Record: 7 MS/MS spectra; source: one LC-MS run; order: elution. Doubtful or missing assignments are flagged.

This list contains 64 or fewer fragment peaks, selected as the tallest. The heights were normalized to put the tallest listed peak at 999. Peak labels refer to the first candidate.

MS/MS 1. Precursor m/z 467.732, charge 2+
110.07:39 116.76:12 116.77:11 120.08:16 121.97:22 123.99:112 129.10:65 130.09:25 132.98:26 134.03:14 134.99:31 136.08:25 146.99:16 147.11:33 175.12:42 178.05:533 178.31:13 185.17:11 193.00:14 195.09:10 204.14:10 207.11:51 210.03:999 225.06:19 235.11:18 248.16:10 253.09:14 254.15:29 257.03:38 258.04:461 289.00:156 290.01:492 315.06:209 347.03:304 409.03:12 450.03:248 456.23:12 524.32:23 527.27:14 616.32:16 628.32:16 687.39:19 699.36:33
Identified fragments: -
ID: no confident match

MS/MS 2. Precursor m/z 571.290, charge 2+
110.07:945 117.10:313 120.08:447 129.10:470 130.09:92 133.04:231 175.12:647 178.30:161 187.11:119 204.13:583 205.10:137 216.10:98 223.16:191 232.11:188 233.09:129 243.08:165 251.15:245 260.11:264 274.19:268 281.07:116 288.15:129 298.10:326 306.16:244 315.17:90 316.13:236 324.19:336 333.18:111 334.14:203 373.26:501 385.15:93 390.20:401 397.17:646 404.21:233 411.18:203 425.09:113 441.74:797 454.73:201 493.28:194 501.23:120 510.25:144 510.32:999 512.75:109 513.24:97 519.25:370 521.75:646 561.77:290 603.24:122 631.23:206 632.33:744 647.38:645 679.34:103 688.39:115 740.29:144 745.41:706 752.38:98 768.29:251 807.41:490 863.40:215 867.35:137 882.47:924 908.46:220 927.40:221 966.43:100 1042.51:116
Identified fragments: 333.18 y2 | 390.20 y3 | 519.25 y4 | 632.33 y5 | 745.41 y6 | 882.47 y7 | 441.74 y7++ | 1042.51 y8 | 521.75 y8++ | 260.11 b2 | 397.17 b3 | 510.25 b4 | 752.38 b6 | 129.10 y1-H2O | 130.09 y1-NH3 | 315.17 y2-H2O | 501.23 y4-H2O | 512.75 y8-H2O++ | 513.24 y8-NH3++ | 232.11 a2 | 411.18 C(+57.02)HL internal | 493.28 HLLE internal | 110.07 immonium H | 133.04 immonium C(cam)
ID: VC(+57.02)HLLEGE(+57.02)K
Match confidence: uncertain, 55%
Other candidates: VC(+57.02)HLLEGEK(+57.02) (outside chance, 20%)

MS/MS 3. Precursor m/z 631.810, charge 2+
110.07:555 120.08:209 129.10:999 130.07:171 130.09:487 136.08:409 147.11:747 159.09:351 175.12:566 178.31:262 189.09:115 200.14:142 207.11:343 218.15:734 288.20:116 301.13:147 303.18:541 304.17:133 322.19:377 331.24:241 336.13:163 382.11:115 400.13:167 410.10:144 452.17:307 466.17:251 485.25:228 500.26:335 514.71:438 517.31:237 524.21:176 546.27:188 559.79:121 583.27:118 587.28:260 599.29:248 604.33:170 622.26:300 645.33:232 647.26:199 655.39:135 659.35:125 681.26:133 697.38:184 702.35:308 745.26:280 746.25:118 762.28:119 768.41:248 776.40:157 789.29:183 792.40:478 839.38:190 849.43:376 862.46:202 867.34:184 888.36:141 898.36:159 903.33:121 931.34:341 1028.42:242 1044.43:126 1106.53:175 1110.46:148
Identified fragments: 175.12 y1 | 303.18 y2 | 645.33 y5 | 702.35 y6 | 120.08 immonium F
ID: VDAQFGGID(+57.02)QR
Match confidence: outside chance, 20%
Other candidates: (+57.02)-VDAQFGGIDQR (outside chance, 15%)

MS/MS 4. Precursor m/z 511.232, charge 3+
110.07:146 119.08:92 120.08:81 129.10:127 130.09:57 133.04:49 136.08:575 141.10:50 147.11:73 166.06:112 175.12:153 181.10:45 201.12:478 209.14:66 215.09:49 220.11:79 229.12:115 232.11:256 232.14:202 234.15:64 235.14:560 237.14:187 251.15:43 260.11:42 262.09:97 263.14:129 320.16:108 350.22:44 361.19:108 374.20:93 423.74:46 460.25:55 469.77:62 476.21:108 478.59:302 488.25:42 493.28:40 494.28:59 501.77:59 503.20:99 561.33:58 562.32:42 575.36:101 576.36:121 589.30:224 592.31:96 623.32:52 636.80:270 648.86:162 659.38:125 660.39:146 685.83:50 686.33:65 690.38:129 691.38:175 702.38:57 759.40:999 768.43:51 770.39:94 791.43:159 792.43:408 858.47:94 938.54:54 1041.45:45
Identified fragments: 175.12 y1 | 232.14 y2 | 460.25 y4 | 623.32 y5 | 770.39 y6 | 636.80 y10++ | 686.33 y11++ | 260.11 b2 | 133.04 a1 | 232.11 a2 | 503.20 AC(+57.02)RN(+0.98) internal | 120.08 immonium F | 136.08 immonium Y
ID: C(+57.02)VAC(+57.02)RN(+0.98)FYLDGR
Match confidence: probable, 90%
Formula: C64H98N20O20S2
Source protein: Insulin receptor (INSR, P06213)
Location: 252-263
Residues whose order the peaks leave open: A3-N6, L9-D10

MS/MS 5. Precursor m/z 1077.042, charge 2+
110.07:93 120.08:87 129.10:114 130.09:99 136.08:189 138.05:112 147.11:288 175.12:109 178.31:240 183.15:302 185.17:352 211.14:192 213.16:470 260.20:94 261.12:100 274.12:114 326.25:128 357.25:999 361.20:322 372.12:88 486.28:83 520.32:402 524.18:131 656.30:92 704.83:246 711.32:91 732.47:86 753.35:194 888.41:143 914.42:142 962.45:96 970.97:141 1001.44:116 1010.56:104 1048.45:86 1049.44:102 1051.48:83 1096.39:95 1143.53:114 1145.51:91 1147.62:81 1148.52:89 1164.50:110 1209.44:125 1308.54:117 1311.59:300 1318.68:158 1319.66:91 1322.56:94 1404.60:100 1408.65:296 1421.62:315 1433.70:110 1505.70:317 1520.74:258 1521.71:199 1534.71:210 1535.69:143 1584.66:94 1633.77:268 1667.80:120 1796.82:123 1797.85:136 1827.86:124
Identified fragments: 147.11 y1 | 260.20 y2 | 357.25 y3 | 520.32 y4 | 732.47 y6 | 1010.56 y8 | 1147.62 y9 | 1318.68 y11 | 1433.70 y12 | 1520.74 y13 | 1667.80 y14 | 1827.86 y15 | 914.42 y15++ | 970.97 y16++ | 213.16 b2 | 326.25 b3 | 486.28 b4 | 1143.53 b10 | 1421.62 b12 | 711.32 b12++ | 1534.71 b13 | 1633.77 b14 | 1796.82 b15 | 129.10 y1-H2O | 130.09 y1-NH3 | 962.45 y16-NH3++ | 1404.60 b12-NH3 | 185.17 a2 | 183.15 PI-CO internal | 211.14 PI internal | 261.12 YP internal | 274.12 LC(+57.02) internal | 110.07 immonium H | 120.08 immonium F | 136.08 immonium Y
ID: VLLC(+57.02)FSN(+0.98)GNHYDIVYPIK
Match confidence: probable, 90%
Other candidates: VLLC(+57.02)FSNGN(+0.98)HYDIVYPIK (outside chance, 5%)
Formula: C100H149N23O28S
Source protein: OTU domain-containing protein 4 (OTUD4, Q01804)
Location: 139-156
Residues whose order the peaks leave open: V1-L2, G8-N9, Y11-D12

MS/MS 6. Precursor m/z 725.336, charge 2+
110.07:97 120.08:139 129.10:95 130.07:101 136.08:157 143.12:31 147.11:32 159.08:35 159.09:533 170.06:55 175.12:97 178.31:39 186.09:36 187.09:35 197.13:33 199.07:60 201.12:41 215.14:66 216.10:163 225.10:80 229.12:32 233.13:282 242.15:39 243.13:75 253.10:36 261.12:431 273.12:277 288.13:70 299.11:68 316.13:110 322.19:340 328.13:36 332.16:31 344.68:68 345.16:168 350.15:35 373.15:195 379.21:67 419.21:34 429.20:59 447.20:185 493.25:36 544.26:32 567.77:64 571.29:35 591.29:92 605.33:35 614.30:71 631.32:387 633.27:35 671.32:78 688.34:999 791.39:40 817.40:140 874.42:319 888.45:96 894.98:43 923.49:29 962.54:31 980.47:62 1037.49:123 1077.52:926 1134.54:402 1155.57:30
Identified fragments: 175.12 y1 | 322.19 y2 | 591.29 y4 | 688.34 y5 | 344.68 y5++ | 874.42 y6 | 1037.49 y7 | 1134.54 y8 | 567.77 y8++ | 316.13 b2 | 671.32 y5-NH3 | 429.20 y6-NH3++ | 288.13 a2 | 233.13 PY-CO internal | 261.12 PY internal | 350.15 YW internal | 447.20 PYW internal | 544.26 PYWP internal | 120.08 immonium F | 136.08 immonium Y | 159.09 immonium W
ID: WEPYWPPD(+57.02)FR
Match confidence: favoured, 70%

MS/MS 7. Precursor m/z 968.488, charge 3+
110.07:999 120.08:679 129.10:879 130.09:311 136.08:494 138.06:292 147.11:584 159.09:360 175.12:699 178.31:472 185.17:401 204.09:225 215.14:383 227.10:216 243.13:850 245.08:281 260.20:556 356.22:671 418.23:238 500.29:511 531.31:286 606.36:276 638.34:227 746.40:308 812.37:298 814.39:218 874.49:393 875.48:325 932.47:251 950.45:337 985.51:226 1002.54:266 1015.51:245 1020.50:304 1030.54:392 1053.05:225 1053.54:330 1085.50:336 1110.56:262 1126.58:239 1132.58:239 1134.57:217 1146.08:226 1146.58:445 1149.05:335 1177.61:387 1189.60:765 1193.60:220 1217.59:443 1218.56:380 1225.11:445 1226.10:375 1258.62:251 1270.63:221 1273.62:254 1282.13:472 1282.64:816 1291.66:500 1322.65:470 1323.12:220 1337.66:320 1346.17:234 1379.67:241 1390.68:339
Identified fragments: 147.11 y1 | 260.20 y2 | 746.40 y6 | 874.49 y7 | 1002.54 y8 | 638.34 y10++ | 1390.68 y11 | 1020.50 y16++ | 1149.05 y18++ | 1217.59 y19++ | 243.13 b2 | 356.22 b3 | 606.36 b5 | 1270.63 b10 | 814.39 b13++ | 129.10 y1-H2O | 130.09 y1-NH3 | 985.51 y8-NH3 | 1258.62 y10-NH3 | 215.14 a2 | 110.07 immonium H | 136.08 immonium Y
ID: LELLHKEYEDEIDC(+57.02)LQKEVEELK selected as M+1
Match confidence: secure, 99%
Formula: C127H204N30O45S
Source protein: ORC ubiquitin ligase 1 (OBI1, Q5W0B1)
Location: 92-114
Residues whose order the peaks leave open: L1-E2, K6-E7, Y8-D10, E11-I12, C14-L15, E18-E21

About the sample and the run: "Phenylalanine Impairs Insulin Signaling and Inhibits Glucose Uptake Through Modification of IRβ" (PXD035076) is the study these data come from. Taxonomy: Homo sapiens. The sample: strain: HepG2; material: cells; genotype: ectopic expression of FLAG-tagged insulin receptor; extract: anti-FLAG immunoprecipitation of insulin receptor, on-bead trypsin digest. Proteolysis: trypsin. MS instrument: Orbitrap Fusion Lumos | fragmentation: HCD.